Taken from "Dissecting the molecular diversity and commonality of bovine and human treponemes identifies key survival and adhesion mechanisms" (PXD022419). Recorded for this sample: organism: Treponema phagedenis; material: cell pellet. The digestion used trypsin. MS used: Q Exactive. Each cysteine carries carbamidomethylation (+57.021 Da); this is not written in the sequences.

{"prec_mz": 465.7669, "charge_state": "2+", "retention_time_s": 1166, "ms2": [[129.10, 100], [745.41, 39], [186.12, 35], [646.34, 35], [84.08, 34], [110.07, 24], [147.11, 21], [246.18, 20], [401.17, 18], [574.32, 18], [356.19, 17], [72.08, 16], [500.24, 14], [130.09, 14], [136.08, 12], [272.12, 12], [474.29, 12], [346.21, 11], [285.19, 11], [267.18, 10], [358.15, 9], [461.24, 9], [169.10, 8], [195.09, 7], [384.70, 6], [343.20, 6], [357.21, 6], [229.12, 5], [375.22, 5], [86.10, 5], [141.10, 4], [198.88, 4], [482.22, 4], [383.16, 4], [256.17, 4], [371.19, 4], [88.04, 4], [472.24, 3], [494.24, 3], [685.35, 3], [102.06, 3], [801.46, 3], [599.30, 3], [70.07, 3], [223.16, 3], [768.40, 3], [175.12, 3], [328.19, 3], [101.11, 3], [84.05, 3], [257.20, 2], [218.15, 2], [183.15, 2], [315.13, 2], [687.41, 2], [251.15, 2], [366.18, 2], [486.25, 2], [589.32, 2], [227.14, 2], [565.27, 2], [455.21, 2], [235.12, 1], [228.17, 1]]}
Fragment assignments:
147.11: y1 +K
246.18: y2 +V
375.22: y3 +E
474.29: y4 +V
589.32: y5 +D
646.34: y6 +G
745.41: y7 +V
186.12: b2 +GK
285.19: b3 +V
685.35: b7
129.10: y1-H2O
130.09: y1-NH3
228.17: y2-H2O
357.21: y3-H2O
169.10: b2-NH3
267.18: b3-H2O
257.20: a3
272.12: int(VGD)
328.19: int(VEV)
371.19: int(VGDV)
401.17: int(GDVE)
72.08: immonium V
84.05: immonium E-H2O
84.08: immonium K-NH3
88.04: immonium D
101.11: immonium K
102.06: immonium E
Peptide call: GKVGDVEVK - confident, 99%
Modifications: none; Chemical formula: C40H71N11O14; Precursor error: +1.1 ppm; Explained intensity: 67%; Bond coverage: 7 of 8; Neutral mass: 929.519 Da; Order not fixed by the main ion series: G1-K2